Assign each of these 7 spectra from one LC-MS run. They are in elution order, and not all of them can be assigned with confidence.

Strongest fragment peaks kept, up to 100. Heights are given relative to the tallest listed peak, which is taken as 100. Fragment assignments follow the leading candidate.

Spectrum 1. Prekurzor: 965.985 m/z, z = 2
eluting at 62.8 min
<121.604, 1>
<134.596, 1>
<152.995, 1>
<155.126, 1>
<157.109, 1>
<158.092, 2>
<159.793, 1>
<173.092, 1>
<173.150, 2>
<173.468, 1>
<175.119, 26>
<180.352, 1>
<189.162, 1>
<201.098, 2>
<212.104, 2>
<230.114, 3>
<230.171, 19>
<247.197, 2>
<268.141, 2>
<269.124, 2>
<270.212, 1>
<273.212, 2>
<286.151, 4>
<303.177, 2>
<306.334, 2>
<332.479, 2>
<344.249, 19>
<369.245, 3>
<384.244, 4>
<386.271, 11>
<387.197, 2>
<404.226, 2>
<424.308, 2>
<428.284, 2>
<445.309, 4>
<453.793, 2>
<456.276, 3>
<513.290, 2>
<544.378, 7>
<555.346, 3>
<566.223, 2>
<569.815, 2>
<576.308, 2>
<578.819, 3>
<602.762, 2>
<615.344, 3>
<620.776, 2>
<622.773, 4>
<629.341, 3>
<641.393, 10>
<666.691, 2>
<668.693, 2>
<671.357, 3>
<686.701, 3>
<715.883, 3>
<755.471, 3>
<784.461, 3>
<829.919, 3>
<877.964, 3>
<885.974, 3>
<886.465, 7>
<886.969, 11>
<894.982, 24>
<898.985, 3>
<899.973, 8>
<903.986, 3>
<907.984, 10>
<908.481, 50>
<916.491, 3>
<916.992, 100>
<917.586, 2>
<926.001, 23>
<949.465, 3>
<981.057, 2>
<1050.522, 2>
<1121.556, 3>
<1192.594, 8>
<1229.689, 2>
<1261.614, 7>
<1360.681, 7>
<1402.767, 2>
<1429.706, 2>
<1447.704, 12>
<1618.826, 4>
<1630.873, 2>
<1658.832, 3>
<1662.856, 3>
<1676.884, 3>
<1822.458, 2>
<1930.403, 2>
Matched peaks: y1 = 175.119, y2 = 303.177, y3 = 404.226, y5 = 576.308, y9 = 949.465, y10 = 1050.522, y11 = 1121.556, y12 = 1192.594, b1 = 386.271, y1-H2O = 157.109, y1-NH3 = 158.092, y2-NH3 = 286.151, y3-NH3 = 387.197, y13-H3PO4 = 1261.614, y14-H3PO4 = 1360.681, y15-H3PO4 = 1447.704, b2-NH3 = 456.276, b3-NH3 = 555.346, b4-H3PO4 = 641.393, b10-H3PO4++ = 578.819, b11-H3PO4++ = 629.341, a2 = 445.309, a3 = 544.378, prec-H3PO4++ = 916.992, AT internal = 173.092, TQ-H2O internal = 212.104, TQ internal = 230.114, intact tag = 230.171
Call: (tmt)-RSVS(ph)AATGTNTTATQR
ID confidence: 0.99
Modifications: a TMT 6/10/11-plex tag on the N-terminus and phosphorylation on S4
Cleavages seen: 9 of 15
Precursor neutral mass: 1929.955 Da

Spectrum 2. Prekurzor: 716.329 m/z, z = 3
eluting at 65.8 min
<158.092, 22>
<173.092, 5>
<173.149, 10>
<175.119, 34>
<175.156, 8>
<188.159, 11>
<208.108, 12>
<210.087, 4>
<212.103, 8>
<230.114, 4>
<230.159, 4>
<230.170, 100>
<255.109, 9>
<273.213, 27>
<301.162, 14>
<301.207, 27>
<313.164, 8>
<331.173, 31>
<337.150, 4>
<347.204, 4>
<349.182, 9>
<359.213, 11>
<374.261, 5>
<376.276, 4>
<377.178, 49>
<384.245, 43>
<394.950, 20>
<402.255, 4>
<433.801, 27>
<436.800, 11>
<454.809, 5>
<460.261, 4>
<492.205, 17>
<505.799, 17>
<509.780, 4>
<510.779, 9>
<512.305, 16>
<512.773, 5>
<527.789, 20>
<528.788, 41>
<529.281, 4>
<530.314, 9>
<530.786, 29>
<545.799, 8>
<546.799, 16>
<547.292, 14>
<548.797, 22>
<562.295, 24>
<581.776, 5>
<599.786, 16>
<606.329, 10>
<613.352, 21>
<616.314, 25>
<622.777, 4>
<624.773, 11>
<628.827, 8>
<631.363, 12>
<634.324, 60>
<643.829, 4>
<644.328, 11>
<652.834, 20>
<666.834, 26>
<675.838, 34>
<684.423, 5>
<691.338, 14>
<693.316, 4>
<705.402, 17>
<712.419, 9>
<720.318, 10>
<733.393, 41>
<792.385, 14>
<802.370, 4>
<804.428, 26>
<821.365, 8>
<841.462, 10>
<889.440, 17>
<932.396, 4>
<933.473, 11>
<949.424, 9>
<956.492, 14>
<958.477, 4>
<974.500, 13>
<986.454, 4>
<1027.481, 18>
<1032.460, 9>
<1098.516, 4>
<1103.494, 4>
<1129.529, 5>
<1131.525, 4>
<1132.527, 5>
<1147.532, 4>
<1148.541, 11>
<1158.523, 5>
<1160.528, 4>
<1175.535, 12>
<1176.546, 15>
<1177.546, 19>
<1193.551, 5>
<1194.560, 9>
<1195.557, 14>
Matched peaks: y1 = 175.119, y3 = 347.204, y5 = 562.295, y6 = 691.338, y7 = 792.385, y8 = 889.440, b1 = 359.213, b2 = 460.261, b3 = 547.292, b4 = 634.324, b5 = 733.393, b6 = 804.428, b7 = 933.473, y1-NH3 = 158.092, b3-H2O = 529.281, b4-H2O = 616.314, a4 = 606.329, a5 = 705.402, intact tag = 230.170
Call: (tmt)-ETSSVAEASS(ph)PTESQATR
ID confidence: 0.75
Other contenders: (tmt)-ETSSVAEAS(ph)SPTESQATR, probability 0.25
The doubt is over which residue is modified.
Precursor neutral mass: 2145.965 Da

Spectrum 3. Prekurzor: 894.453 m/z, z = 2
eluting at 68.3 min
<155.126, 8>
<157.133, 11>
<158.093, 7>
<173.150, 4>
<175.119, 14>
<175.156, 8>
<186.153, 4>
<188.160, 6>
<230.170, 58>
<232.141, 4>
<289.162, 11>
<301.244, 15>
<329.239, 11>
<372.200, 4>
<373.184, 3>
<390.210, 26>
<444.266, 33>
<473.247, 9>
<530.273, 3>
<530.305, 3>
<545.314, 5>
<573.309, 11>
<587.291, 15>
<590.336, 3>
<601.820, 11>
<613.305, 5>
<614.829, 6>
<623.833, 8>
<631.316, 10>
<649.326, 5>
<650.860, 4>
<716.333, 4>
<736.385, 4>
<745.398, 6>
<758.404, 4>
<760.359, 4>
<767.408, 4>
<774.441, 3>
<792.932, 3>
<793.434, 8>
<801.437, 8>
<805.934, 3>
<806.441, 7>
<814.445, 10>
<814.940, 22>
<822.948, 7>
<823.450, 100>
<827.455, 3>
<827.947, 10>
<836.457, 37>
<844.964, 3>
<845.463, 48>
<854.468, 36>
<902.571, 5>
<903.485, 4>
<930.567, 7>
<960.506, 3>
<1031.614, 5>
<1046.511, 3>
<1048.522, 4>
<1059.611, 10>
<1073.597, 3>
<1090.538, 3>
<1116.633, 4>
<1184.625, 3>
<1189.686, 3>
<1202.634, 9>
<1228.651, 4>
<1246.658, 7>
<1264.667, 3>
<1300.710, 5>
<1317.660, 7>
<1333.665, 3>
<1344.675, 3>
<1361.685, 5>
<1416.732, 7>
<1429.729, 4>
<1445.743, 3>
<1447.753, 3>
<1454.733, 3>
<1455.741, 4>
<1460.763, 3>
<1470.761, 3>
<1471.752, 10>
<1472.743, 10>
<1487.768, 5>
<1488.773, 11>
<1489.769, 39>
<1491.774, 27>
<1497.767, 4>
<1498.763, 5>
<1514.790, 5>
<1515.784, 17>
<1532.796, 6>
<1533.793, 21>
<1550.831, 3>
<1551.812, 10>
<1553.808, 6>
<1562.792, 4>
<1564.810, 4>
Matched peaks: y1 = 175.119, y2 = 232.141, y3 = 289.162, y4 = 390.210, b1 = 329.239, b2 = 444.266, b3 = 573.309, b4 = 930.567, b5 = 1059.611, b6 = 1116.633, y1-NH3 = 158.093, y4-H2O = 372.200, y4-NH3 = 373.184, y5-H3PO4 = 473.247, y7-H3PO4 = 631.316, y8-H3PO4 = 760.359, y10-H3PO4 = 1246.658, y10-H3PO4++ = 623.833, y11-H3PO4 = 1361.685, b8-H3PO4 = 1300.710, b8-H3PO4++ = 650.860, b11-H3PO4++ = 758.404, a1 = 301.244, a3 = 545.314, a4 = 902.571, a5 = 1031.614, prec-H3PO4++ = 845.463, intact tag = 230.170
Call: (tmt)-VDEK(tmt)EGTT(ph)TGGR
ID confidence: 0.90
Other contenders: (tmt)-VDEK(tmt)EGT(ph)TTGGR, probability 0.10
The doubt is over which residue is modified.
Modifications: a TMT 6/10/11-plex tag on the N-terminus, a TMT 6/10/11-plex tag on K4 and phosphorylation on T8
Cleavages seen: 10 of 11
Precursor neutral mass: 1786.891 Da

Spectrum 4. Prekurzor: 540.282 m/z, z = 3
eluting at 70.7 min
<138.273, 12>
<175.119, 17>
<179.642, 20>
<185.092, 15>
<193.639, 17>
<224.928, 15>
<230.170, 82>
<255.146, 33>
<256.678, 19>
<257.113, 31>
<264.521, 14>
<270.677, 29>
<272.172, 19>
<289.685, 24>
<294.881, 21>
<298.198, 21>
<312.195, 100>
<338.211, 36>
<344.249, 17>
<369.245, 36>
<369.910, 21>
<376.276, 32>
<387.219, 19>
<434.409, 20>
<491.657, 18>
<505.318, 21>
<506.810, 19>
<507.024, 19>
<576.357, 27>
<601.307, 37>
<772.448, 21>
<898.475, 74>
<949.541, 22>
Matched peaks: y1 = 175.119, y2 = 272.172, y5 = 601.307, y8 = 898.475, b1++ = 193.639, b3++ = 270.677, y2-NH3 = 255.146, b4-H3PO4++ = 312.195, intact tag = 230.170
Call: (tmt)-RPGT(ph)PSLNQSPR
ID confidence: 0.99
Modifications: a TMT 6/10/11-plex tag on the N-terminus and phosphorylation on T4
Cleavages seen: 6 of 11
Precursor neutral mass: 1617.824 Da

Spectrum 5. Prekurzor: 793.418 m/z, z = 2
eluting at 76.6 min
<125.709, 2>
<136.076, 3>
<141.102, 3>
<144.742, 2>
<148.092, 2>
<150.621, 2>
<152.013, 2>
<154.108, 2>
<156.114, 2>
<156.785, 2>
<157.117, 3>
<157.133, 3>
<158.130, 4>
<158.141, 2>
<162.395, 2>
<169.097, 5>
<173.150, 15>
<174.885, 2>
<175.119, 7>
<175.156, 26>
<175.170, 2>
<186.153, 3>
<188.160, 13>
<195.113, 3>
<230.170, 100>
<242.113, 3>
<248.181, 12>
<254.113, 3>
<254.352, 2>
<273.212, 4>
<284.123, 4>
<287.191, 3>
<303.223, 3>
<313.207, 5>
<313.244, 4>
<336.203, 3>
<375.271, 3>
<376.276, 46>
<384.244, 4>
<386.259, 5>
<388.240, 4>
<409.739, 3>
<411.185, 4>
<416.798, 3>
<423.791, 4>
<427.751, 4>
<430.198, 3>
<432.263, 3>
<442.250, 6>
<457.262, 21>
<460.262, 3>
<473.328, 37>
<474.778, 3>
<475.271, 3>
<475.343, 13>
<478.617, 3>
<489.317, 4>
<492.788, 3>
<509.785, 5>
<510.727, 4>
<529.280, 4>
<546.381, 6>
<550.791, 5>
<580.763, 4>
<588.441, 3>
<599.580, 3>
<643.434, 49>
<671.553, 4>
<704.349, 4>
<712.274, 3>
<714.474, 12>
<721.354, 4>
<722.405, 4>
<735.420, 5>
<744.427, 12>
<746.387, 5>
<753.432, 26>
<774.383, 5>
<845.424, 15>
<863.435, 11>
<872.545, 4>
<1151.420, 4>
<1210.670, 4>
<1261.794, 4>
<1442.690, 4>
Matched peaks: y1 = 376.276, y2 = 475.343, y3 = 546.381, y4 = 643.434, y5 = 714.474, y7 = 872.545, b1 = 411.185, b2-H3PO4 = 442.250, b3-H3PO4 = 529.280, b6-H3PO4 = 774.383, b7-H3PO4 = 845.424, prec-H3PO4++ = 744.427, intact tag = 230.170
Call: (tmt)-T(ph)ESSSAAPAVK(tmt)
ID confidence: 0.75
Other contenders: (tmt)-TES(ph)SSAAPAVK(tmt), probability 0.15; (tmt)-TESS(ph)SAAPAVK(tmt), probability 0.10
The doubt is over which residue is modified.
Precursor neutral mass: 1584.821 Da

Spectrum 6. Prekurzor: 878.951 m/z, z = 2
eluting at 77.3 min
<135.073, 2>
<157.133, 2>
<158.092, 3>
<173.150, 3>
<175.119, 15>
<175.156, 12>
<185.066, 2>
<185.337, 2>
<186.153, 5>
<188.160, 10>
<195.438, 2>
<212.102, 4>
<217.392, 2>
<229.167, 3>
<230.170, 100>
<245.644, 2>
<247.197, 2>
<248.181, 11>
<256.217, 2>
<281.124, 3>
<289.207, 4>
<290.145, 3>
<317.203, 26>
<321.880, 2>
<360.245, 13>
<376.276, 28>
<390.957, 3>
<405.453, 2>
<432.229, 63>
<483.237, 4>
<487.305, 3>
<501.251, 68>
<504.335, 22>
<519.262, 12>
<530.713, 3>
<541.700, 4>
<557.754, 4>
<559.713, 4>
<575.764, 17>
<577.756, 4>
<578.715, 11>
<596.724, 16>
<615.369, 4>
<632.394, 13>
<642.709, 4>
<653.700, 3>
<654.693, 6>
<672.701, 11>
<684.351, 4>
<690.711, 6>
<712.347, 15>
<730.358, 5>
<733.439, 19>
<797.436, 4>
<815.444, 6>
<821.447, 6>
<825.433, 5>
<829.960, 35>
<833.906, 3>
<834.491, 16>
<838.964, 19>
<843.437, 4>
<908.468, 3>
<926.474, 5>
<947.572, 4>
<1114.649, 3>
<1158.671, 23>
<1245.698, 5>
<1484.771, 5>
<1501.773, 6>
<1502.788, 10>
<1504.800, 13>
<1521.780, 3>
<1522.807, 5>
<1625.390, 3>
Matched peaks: y1 = 376.276, y2 = 504.335, y3 = 632.394, y4 = 733.439, y5 = 834.491, y6 = 947.572, y8 = 1158.671, b1 = 317.203, b2 = 432.229, y2-NH3 = 487.305, y3-NH3 = 615.369, b3-H3PO4 = 501.251, b5-H3PO4 = 712.347, b6-H3PO4 = 825.433, b7-H3PO4 = 926.474, a1 = 289.207, prec-H3PO4++ = 829.960, PN internal = 212.102, intact tag = 230.170
Call: (tmt)-SDS(ph)PNLTTQQK(tmt)
ID confidence: 0.99
Modifications: a TMT 6/10/11-plex tag on the N-terminus, phosphorylation on S3 and a TMT 6/10/11-plex tag on K11
Cleavages seen: 9 of 10
Precursor neutral mass: 1755.887 Da

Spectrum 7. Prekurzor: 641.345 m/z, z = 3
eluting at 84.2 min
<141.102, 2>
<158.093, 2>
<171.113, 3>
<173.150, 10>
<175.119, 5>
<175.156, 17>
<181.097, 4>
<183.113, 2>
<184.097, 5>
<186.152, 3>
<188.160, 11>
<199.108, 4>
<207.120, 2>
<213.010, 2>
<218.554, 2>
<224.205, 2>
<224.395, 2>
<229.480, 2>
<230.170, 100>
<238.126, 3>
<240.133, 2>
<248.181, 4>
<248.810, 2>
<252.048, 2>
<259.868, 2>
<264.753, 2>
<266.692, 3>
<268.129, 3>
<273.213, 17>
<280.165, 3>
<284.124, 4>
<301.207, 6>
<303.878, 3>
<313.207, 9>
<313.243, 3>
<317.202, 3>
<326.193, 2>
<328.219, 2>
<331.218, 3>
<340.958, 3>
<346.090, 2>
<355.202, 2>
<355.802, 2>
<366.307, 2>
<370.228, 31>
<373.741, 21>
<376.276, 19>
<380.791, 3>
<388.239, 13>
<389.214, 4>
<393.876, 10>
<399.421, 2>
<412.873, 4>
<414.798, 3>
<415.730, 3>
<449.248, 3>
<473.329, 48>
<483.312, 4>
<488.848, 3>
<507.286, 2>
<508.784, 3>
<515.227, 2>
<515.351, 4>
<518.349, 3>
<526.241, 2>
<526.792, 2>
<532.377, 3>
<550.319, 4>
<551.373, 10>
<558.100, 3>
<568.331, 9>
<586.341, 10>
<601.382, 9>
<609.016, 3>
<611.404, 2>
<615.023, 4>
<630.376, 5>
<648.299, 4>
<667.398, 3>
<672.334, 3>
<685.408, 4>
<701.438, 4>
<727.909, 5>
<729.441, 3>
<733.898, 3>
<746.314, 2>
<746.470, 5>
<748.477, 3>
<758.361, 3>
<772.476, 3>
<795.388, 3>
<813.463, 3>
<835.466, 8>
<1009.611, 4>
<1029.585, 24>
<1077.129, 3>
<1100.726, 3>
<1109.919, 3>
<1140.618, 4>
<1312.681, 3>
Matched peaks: y1 = 376.276, y2 = 532.377, y2++ = 266.692, y4 = 746.470, y4++ = 373.741, y7 = 1029.585, y11++ = 727.909, b1 = 301.207, y2-NH3 = 515.351, y3-NH3 = 630.376, y4-NH3 = 729.441, y8-NH3 = 1140.618, b2-H3PO4 = 370.228, b4-H3PO4 = 568.331, b4-H2O = 648.299, b5-H3PO4 = 667.398, a1 = 273.213, PAD internal = 284.124, intact tag = 230.170
Call: (tmt)-AS(ph)PTVQPADVDRK(tmt)
ID confidence: 0.85
Other contenders: (tmt)-ASPT(ph)VQPADVDRK(tmt), probability 0.15
The doubt is over which residue is modified.
Modifications: a TMT 6/10/11-plex tag on the N-terminus, phosphorylation on S2 and a TMT 6/10/11-plex tag on K13
Cleavages seen: 6 of 12
Precursor neutral mass: 1921.013 Da

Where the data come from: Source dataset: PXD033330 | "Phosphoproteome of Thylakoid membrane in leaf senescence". Species: Arabidopsis thaliana. Thylakoid membrane proteins digested, TMT 6-plex labelled, mid-pH RPLC fractionated (24 concatenated fractions, 12 combined for Fe3+-NTA IMAC phosphopeptide enrichment); nanoLC (100 cm C18, 240 min gradient) Q Exactive HCD data-dependent acquisition. Sample conditions: material: leaf thylakoid membrane; extract: phosphopeptides (Fe3+-NTA IMAC enrichment); fraction: 03. The digesting enzyme was trypsin. Which instrument? Q Exactive.